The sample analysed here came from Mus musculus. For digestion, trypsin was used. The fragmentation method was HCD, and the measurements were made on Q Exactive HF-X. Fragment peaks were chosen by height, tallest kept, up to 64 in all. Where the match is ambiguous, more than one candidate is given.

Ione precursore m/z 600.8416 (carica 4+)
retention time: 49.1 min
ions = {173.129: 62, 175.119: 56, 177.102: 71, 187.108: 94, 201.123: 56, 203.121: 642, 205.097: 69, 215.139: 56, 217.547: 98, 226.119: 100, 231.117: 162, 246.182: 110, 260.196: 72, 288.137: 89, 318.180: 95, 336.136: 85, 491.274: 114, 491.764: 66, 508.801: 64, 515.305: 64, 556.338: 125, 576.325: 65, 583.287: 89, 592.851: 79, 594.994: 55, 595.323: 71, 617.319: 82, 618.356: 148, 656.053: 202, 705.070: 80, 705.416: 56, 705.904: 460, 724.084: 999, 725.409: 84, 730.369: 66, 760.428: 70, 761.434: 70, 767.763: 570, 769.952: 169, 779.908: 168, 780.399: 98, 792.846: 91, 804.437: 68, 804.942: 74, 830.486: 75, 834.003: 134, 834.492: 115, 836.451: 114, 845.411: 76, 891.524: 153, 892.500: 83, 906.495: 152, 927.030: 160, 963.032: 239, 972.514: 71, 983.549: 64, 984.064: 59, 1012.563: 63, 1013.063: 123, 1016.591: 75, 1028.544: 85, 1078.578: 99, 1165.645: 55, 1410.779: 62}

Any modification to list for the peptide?
No reportable modification.

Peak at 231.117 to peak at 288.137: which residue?
The distance between the peaks is 57.020, which fits the residue mass of glycine (G), 57.021.

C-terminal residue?
K, that is, lysine.

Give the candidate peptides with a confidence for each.
VMGFLADKKPEQGQRVSGILVK
Certainty: 0.99

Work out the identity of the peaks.
246.182: y(2), 592.851: y(11)++, 1410.779: y(13), 705.904: y(13)++, 769.952: y(14)++, 834.003: y(15)++, 556.338: y(15)+++, 891.524: y(16)++, 927.030: y(17)++, 618.356: y(17)+++, 656.053: y(18)+++, 705.070: y(19)+++, 724.084: y(20)+++, 767.763: y(21)+++, 231.117: b(2), 288.137: b(3), 761.434: y(14)-NH3++, 845.411: b(8)-NH3, 972.514: b(9)-H2O, 203.121: a(2), 177.102: int(GF-CO), 187.108: int(VS), 205.097: int(GF), 318.180: int(GFL), 336.136: int(MGF)